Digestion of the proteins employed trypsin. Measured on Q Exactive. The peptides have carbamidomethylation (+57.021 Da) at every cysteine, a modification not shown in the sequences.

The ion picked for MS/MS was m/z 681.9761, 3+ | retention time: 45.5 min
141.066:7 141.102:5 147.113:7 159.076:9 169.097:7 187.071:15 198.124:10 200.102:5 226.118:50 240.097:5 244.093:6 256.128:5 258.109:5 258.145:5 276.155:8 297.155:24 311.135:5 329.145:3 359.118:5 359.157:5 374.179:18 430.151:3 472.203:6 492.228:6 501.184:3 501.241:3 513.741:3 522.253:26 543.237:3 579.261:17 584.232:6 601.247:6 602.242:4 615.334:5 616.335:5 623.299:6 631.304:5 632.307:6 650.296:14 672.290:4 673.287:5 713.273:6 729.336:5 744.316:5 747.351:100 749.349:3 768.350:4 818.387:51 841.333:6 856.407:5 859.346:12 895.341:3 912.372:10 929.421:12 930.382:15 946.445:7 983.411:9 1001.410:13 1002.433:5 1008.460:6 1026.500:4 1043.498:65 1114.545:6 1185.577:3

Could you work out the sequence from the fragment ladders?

The neutral mass of the precursor (m/z 681.9761, 3+) is 2042.906 Da.

In the y series, reading runs from the C-terminus and begins at water plus a proton (19.018):
y1 147.113: +128.095 = K
y2 276.155: +129.042 = E
y4 492.228: +216.073 = perhaps D + T, or E + S (order unknown)
y5 579.261: +87.033 = S
y6 650.296: +71.035 = A
y7 747.351: +97.055 = P
y8 818.387: +71.036 = A
y9 946.445: +128.058 = Q
y10 1043.498: +97.053 = P
y11 1114.545: +71.047 = A
y12 1185.577: +71.032 = A
Remainder from the last y ion to MH+: 858.34 = unidentified residues

b ladder from the N-terminus, baseline proton = 1.007:
b? 187.071: +186.064 = perhaps W, or A + D, or E + G (order unknown)
b? 244.093: +57.022 = G
b? 359.118: +115.025 = D
b? 430.151: +71.033 = A
b? 602.242: +172.091 = perhaps A + T (order unknown)
b? 859.346: +257.104 = perhaps A + W, or E + Q (order unknown)
b? 930.382: +71.036 = A
b? 1001.410: +71.028 = A

Partial sequence: <gap 186.064>GDA<gap 172.091><gap 257.104>AAPQAPAS<gap 216.073>EK.

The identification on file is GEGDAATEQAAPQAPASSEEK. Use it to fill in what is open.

186.064: GE, 186.064 by calculation
172.091: AT, 172.085 by calculation
257.104: EQ, 257.101 by calculation
216.073: SE, 216.075 by calculation
The whole peptide comes to 2042.903 Da, against 2042.906 measured.

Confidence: 0.99
Ion assignments: 147.11 [y1] | 276.16 [y2] | 492.23 [y4] | 579.26 [y5] | 650.30 [y6] | 747.35 [y7] | 374.18 [y7++] | 818.39 [y8] | 946.45 [y9] | 1043.50 [y10] | 522.25 [y10++] | 1114.55 [y11] | 1185.58 [y12] | 929.42 [y19++] | 187.07 [b2] | 244.09 [b3] | 359.12 [b4] | 430.15 [b5] | 602.24 [b7] | 859.35 [b9] | 930.38 [b10] | 1001.41 [b11] | 258.15 [y2-H2O] | 729.34 [y7-H2O] | 513.74 [y10-NH3++] | 584.23 [b7-H2O] | 713.27 [b8-H2O] | 841.33 [b9-H2O] | 912.37 [b10-H2O] | 983.41 [b11-H2O] | 159.08 [a2] | 141.10 [internal AP-CO] | 169.10 [internal AP] | 198.12 [internal PQ-CO] | 200.10 [internal QA] | 226.12 [internal PQ] | 240.10 [internal EQ-H2O] | 256.13 [internal PAS] | 258.11 [internal EQ] | 297.16 [internal APQ] | 311.14 [internal EQA-H2O] | 329.15 [internal EQA] | 359.16 [internal TEQ] | 472.20 [internal PASSE] | 601.25 [internal PASSEE]